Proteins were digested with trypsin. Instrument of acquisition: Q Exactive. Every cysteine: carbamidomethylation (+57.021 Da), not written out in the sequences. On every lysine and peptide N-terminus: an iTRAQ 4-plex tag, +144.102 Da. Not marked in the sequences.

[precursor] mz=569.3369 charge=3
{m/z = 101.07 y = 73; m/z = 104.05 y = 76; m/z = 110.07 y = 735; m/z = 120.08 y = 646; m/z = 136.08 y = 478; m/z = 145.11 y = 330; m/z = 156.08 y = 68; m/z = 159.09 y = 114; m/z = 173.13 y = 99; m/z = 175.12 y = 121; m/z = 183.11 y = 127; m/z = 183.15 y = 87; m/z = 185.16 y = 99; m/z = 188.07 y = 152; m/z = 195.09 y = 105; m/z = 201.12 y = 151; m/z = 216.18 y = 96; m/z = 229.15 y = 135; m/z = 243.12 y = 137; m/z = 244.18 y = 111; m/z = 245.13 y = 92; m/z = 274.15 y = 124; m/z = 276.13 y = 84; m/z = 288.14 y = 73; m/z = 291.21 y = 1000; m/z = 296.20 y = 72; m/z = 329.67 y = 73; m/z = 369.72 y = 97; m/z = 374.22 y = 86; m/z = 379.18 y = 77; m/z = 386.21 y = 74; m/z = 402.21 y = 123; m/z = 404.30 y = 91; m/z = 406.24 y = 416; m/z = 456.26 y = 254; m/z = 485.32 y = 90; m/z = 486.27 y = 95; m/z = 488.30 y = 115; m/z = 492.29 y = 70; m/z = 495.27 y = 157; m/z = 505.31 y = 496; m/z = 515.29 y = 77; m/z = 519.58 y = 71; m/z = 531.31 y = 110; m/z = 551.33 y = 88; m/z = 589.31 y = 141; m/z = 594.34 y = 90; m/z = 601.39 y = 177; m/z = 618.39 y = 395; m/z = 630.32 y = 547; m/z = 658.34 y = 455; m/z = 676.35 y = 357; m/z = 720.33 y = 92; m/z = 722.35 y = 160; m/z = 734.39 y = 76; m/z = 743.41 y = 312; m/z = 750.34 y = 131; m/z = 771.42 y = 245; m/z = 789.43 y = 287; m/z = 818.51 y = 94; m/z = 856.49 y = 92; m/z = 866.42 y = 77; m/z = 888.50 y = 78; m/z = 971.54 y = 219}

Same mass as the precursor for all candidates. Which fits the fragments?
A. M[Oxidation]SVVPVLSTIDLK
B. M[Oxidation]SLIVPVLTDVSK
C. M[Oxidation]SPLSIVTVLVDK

C, that is, M[Oxidation]SPLSIVTVLVDK. A count of matched b and y ions gives 3 for A, 3 for B and 10 for C.

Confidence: confident, 99%
Annotation:
imm(M)	104.05
cleaved tag	145.11
y1	291.21
b2	379.18
y2	406.24
y3	505.31
b4	589.31
y4	618.39
b5-H2O	658.34
b5	676.35
b6-H2O	771.42
b6	789.43
y6	818.51
b7	888.50
b8-H2O	971.54